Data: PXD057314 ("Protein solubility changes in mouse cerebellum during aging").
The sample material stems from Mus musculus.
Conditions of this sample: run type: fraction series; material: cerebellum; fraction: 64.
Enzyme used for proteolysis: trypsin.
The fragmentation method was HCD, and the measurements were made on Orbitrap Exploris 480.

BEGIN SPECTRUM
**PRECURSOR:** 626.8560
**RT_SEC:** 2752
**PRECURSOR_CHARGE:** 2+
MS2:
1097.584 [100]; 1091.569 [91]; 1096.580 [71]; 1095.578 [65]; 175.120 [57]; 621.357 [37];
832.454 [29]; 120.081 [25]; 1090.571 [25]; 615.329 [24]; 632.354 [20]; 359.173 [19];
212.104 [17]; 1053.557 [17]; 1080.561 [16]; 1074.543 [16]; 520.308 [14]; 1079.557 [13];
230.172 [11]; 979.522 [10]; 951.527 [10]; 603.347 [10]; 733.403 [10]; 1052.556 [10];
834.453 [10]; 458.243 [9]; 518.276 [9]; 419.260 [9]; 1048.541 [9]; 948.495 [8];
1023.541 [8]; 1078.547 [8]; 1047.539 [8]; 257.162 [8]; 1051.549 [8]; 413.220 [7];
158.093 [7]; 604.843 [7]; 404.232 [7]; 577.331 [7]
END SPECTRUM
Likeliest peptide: [TMTpro]-NTTPNFVR (confidence 99%)
PTMs: a TMTpro tag on the N-terminus | Theoretical neutral mass: 1251.6896 Da | Mass error: +6.2 ppm | Intensity explained: 38% | Bonds covered: 6 of 7 | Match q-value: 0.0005 | From protein: Myosin-11 (Myh11, Q69ZX3) | Protein positions: 682-689 | Stretches of unproven order: P4-N5
Annotation:
175.120 → y1
621.357 → b3
832.454 → b5
120.081 → imm(F)
615.329 → y5-NH3
632.354 → y5
359.173 → int. PNF
520.308 → b2
979.522 → b6
951.527 → a6
603.347 → b3-H2O
733.403 → y6
834.453 → y7
458.243 → int. PNFV
518.276 → y4-NH3
419.260 → b1
257.162 → y2-NH3
158.093 → y1-NH3
404.232 → y3-NH3